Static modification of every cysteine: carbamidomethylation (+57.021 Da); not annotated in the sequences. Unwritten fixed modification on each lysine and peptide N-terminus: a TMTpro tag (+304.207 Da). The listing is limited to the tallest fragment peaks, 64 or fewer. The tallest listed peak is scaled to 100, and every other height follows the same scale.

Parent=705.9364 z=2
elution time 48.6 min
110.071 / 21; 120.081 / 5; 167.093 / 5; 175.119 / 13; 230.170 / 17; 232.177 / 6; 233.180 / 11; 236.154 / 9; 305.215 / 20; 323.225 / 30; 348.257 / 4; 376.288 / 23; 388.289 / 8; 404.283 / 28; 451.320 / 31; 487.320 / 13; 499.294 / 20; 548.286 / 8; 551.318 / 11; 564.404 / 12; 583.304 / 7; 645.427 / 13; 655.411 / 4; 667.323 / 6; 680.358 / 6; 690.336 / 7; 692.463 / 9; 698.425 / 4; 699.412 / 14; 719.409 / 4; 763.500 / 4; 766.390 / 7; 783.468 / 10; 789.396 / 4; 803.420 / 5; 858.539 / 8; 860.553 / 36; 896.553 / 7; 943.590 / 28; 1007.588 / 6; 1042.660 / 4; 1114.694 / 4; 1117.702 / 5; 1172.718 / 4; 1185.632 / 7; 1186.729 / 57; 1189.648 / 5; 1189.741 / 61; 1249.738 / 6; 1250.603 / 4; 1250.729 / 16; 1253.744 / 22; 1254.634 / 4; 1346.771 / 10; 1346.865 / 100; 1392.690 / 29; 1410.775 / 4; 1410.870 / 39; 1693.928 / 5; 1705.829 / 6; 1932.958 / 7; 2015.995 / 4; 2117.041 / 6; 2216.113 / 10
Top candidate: VM[+15.9949]PAQLK (99%)
Mods: oxidation on M2
Chemical formula: C51[13C]14H113N11[15N]4O16S
Share of listed intensity explained: 31%
Backbone bonds with an ion: 6 of 6
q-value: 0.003
From protein: 26S proteasome non-ATPase regulatory subunit 1 (Psmd1, O88761)
Observed mass: 1409.858 Da
Explained peaks: 305.215 [intact tag], 376.288 [a1], 404.283 [b1], 451.320 [y1], 487.320 [b2-CH4SO], 551.318 [b2], 564.404 [y2], 655.411 [b4-CH4SO], 692.463 [y3], 719.409 [b4], 763.500 [y4], 783.468 [b5-CH4SO], 860.553 [y5], 896.553 [b6-CH4SO], 943.590 [y6-CH4SO], 1007.588 [y6], 1410.870 [prec]

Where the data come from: In terms of species, the sample is from Rattus norvegicus. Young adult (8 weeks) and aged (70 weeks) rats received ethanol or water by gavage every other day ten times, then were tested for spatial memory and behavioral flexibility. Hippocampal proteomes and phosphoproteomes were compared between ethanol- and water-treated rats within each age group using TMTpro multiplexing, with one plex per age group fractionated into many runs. Sample conditions: material: hippocampus; time: aged (70 weeks old at start); tmt mix: ethanol gavage and water gavage rats; fraction: 12. Protease for the digest: trypsin. Source instrument: Q Exactive HF.